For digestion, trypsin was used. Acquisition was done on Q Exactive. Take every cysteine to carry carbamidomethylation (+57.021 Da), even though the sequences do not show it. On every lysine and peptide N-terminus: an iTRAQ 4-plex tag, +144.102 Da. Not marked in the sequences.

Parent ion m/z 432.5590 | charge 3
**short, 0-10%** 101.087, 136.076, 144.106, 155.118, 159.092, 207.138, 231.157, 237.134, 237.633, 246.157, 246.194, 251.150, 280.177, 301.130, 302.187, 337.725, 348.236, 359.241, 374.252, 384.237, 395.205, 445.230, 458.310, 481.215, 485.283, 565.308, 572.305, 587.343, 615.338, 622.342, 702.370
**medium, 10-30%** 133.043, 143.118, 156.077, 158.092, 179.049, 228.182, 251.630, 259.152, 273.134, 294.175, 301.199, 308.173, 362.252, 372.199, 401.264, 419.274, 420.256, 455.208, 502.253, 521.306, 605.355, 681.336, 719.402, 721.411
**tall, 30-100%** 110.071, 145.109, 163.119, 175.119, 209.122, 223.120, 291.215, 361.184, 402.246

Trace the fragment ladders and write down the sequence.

The precursor at m/z 432.5590, charge 3+, has a neutral mass of 1294.655 Da.

Here is the y series, read from the C-terminus and starting from water plus a proton (19.018):
y2 420.256: +401.238 = possibly E + K(+144.10)
y3 521.306: +101.050 = T
y4 681.336: +160.030 = C(+57.02)
What is left from the last y ion to MH+: 614.33 = an unresolved gap

b ladder as read from the N-terminus, with a proton (1.007) as the base:
b1 308.173: +307.166 = Y with the terminal +144.10
b2 445.230: +137.057 = H
b3 502.253: +57.023 = G
b4 615.338: +113.085 = L/I

Result: YHGLCT{401.238}, incomplete where a mass is shown. L is written for L/I.

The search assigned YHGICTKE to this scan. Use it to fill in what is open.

K[+144.1021]E weighs 401.240, for the gap of 401.238.
Peptide mass: 1294.658 Da (calculated).

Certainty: near certain, 99%
Ions assigned: 110.071 -> imm. H; 133.043 -> imm. C(cam); 136.076 -> imm. Y; 145.109 -> tag ion; 223.120 -> b2++; 251.630 -> b3++; 280.177 -> a1; 308.173 -> b1; 402.246 -> y2-H2O; 420.256 -> y2; 445.230 -> b2; 502.253 -> b3; 521.306 -> y3; 587.343 -> a4; 615.338 -> b4; 681.336 -> y4